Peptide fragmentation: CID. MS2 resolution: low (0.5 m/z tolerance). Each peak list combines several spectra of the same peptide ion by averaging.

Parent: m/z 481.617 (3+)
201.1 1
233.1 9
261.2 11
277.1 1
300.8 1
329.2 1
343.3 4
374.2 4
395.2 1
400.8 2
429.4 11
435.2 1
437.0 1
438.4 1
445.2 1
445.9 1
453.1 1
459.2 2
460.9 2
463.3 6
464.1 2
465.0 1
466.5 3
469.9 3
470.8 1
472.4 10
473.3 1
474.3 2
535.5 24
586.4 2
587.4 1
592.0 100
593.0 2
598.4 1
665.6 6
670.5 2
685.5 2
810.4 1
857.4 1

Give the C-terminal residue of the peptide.
Lysine, written K.

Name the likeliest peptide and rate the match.
LFLIVGDGLRPDK
Estimated confidence: firm
Other contenders: none close

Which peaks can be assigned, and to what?
mz,ion
592.0,y11 2+
535.5,y10 2+
429.4,y8 2+
261.2,b2
233.1,a2
665.6,y12 2+
343.3,y6 2+
374.2,b3
469.9,y9-H2O 2+
586.4,b5
587.4,b5 M+1